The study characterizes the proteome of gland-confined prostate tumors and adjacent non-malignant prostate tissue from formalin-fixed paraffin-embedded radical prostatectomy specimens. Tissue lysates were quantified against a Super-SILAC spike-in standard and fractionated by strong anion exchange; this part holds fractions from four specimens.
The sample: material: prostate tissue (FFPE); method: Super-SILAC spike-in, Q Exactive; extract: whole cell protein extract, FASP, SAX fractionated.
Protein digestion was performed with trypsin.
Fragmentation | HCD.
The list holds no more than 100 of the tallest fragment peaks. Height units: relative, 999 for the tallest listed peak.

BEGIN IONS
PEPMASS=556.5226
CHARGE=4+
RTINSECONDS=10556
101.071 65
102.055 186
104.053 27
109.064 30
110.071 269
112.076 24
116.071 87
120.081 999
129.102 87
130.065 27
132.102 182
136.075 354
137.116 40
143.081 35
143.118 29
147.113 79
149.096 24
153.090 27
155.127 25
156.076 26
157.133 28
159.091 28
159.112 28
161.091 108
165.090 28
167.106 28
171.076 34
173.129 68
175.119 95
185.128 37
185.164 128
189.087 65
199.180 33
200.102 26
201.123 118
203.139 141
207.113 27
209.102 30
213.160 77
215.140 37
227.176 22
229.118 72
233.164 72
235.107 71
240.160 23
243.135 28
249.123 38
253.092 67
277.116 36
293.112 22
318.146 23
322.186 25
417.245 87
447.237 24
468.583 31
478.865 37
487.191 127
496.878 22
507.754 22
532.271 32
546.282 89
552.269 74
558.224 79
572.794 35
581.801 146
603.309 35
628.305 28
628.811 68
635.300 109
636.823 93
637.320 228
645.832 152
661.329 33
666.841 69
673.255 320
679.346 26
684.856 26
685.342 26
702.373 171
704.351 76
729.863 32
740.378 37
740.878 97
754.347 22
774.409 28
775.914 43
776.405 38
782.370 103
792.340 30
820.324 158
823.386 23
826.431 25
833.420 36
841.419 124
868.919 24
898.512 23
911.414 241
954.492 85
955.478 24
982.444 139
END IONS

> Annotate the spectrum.
175.119  y1 +R
417.245  y3 +LE
532.271  y4 +D
603.309  y5 +A
704.351  y6 +T
841.419  y7 +H
954.492  y8 +L
546.282  y9²⁺ +H
581.801  y10²⁺ +A
645.832  y11²⁺ +Q
702.373  y12²⁺ +L
468.583  y12³⁺
775.914  y13²⁺ +F
833.420  y14²⁺ +D
253.092  b2 +HN(deam)
487.191  b4 +SF
558.224  b5 +A
673.255  b6 +D
820.324  b7 +F
572.794  y10-H2O²⁺
636.823  y11-H2O²⁺
637.320  y11-NH3²⁺
552.269  precursor-NH3⁴⁺
200.102  internal-QA
201.123  internal-DL-CO
207.113  internal-SF-CO
209.102  internal-AH
215.140  internal-LE-CO
229.118  internal-DL
235.107  internal-SF
243.135  internal-LE
322.186  internal-AHL
101.071  immonium Q
102.055  immonium E
110.071  immonium H
120.081  immonium F

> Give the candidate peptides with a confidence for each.
HN(deam)SFADFLQAHLHTADLER (prob. 0.99)

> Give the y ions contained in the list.
y1, y3, y4, y5, y6, y7, y8, y9, y10, y11, y12, y13 and y14.

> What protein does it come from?
E3 ubiquitin-protein ligase RNF213 (RNF213, Q63HN8), residues 3293 to 3311.

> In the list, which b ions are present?
b2, b4, b5, b6 and b7.